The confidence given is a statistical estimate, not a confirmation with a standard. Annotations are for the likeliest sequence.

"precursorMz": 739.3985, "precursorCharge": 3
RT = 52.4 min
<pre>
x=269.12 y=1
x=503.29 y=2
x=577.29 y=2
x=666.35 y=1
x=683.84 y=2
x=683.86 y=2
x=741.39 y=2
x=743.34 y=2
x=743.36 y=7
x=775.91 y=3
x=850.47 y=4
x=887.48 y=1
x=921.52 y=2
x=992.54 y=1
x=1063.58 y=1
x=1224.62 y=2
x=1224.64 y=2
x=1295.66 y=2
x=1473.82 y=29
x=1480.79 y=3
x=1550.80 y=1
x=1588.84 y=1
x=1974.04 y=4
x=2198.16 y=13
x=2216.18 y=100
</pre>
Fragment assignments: 503.29 y4, 666.35 y5 +Y, 850.47 y7 +IA, 921.52 y8 +A, 992.54 y9 +A, 1063.58 y10 +A, 1473.82 y13 +PK[Carbamidomethyl]Q, 1588.84 y14 +D, 887.48 y16^2 +GK, 1974.04 y18 +EA, 743.36 b7, 577.29 b10^2 +PK[Carbamidomethyl]Q, 1224.62 b11 +A, 1295.66 b12 +A, 683.86 b13^2 +A, 1550.80 b15 +IA, 775.91 b15^2, 2216.18 precursor
Candidate: EIEAGKDPK[Carbamidomethyl]QAAAIAYSIQR
How sure: 0.70
Neutral mass: 2215.174 Da

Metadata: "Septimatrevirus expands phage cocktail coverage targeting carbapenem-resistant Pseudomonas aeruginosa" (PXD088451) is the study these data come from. Proteolytic enzyme: trypsin. Instrument for these spectra: timsTOF HT.